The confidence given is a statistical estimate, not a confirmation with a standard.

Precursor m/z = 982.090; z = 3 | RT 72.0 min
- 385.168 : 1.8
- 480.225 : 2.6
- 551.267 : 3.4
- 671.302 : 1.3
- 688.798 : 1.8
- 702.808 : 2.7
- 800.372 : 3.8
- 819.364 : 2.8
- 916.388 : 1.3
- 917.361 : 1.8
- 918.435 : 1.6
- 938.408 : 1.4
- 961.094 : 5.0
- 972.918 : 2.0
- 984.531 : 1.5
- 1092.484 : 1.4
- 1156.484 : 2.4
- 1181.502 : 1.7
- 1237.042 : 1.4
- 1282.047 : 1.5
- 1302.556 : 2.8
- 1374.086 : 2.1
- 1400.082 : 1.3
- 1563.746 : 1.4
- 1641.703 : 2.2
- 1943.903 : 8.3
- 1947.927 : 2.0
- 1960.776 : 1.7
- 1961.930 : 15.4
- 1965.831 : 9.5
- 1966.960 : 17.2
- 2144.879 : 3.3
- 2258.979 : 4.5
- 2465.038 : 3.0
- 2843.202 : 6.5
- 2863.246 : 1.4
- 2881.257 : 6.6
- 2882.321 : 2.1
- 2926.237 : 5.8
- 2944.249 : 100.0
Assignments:
m/z 2944.249: p
m/z 2843.202: y25
m/z 800.372: b8
m/z 551.267: y4
m/z 2144.879: y18
m/z 2465.038: b23
m/z 819.364: y6
m/z 702.808: y11++
m/z 480.225: y3
m/z 1156.484: y9
m/z 1641.703: b16
m/z 385.168: b4
m/z 1237.042: y21++
m/z 1092.484: y9-CH4SO
Likeliest peptide: TPGESNTLSC[Carbamidomethyl]TTSGFTFSSYHMAWM[Oxidation]K
Est. probability: 0.90
Alternatives: n/a
Mods: carbamidomethylation on C10 and oxidation on M25
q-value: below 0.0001

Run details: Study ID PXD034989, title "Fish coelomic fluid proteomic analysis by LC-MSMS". Digestion enzyme: trypsin. Source instrument: timsTOF Pro.